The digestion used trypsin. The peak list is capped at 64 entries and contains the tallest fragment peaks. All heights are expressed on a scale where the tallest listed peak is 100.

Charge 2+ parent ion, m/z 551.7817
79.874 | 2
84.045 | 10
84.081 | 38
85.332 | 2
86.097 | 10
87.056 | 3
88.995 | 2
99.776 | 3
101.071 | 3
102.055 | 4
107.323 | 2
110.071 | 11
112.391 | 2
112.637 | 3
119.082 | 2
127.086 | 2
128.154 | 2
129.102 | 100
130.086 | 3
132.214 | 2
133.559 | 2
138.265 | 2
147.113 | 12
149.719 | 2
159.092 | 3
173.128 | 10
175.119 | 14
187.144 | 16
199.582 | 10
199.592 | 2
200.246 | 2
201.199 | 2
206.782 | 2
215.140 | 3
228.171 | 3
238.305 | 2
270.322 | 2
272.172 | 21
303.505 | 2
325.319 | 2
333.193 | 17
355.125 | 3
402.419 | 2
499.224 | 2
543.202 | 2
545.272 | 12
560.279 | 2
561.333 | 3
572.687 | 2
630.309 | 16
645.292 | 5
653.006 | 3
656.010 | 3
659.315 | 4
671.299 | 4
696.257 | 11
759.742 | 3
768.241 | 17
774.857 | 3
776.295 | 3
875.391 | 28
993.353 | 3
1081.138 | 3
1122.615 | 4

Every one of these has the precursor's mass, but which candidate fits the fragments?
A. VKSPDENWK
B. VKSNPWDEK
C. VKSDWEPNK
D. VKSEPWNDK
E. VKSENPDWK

Candidate E: VKSENPDWK.

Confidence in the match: confident
Peak annotations:
84.045 immonium E-H2O
84.081 immonium K-NH3
87.056 immonium N
102.055 immonium E
129.102 y1-H2O+
130.086 y1-NH3+
147.113 y1+
159.092 immonium W
228.171 b2+
333.193 y2+
545.272 y4+
659.315 y5+
875.391 y7+